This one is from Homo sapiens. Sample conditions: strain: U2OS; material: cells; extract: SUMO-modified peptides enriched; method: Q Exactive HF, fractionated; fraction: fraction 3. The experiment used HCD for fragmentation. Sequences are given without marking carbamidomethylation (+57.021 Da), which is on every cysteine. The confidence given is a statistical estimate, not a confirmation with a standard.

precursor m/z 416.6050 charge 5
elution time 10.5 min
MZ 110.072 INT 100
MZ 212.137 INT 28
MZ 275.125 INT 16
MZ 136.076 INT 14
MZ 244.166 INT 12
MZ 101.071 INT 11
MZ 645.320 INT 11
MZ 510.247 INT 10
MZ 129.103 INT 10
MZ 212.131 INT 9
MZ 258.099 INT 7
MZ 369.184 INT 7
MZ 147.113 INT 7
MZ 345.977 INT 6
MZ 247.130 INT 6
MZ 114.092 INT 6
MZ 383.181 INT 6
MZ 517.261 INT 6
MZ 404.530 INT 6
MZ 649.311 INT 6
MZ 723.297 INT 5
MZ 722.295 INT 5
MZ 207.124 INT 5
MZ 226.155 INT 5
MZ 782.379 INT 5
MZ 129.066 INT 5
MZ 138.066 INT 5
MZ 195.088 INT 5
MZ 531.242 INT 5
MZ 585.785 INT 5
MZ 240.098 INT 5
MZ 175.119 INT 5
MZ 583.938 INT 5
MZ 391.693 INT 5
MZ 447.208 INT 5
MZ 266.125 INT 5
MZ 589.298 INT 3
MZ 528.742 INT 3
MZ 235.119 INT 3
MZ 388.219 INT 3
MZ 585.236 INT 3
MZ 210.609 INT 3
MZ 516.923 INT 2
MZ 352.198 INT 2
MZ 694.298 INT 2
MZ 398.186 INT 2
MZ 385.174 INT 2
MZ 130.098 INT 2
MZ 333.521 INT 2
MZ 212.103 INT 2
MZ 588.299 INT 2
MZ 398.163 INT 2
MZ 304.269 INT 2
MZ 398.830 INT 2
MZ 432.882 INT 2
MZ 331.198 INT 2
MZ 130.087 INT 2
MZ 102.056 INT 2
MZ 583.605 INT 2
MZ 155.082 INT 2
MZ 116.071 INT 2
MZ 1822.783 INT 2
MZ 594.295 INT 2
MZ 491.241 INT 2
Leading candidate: HHQQPHQYLQHGAEGSPK (confidence 0.99)
Mods: none
Formula: C90H131N31O27
Explained intensity: 65%
Source protein: FMR1-interacting protein NUFIP2 (NUFIP2, Q7Z417)
Protein positions: 50-67
Taxon: Homo sapiens
Residues the ladder does not order: P5-H6, L9-Q10
Matched peaks: [(101.07, "immonium Q"), (102.06, "immonium E"), (110.07, "immonium H"), (129.07, "internal GA"), (129.10, "y1-18"), (130.09, "y1-17"), (136.08, "immonium Y"), (138.07, "b2^2+"), (147.11, "y1"), (195.09, "internal HG"), (207.12, "internal PH-28"), (226.16, "y2-18"), (235.12, "internal PH"), (244.17, "y2"), (247.13, "a2"), (266.13, "b4^2+"), (275.13, "b2"), (331.20, "y3"), (383.18, "b6^2+"), (385.17, "b3-18"), (388.22, "y4"), (391.69, "y8^2+"), (447.21, "b7^2+"), (516.92, "y14^3+"), (517.26, "y5"), (528.74, "b8^2+"), (531.24, "b4"), (583.61, "b15^3+"), (588.30, "y6"), (645.32, "y7"), (649.31, "b10^2+"), (782.38, "y8")]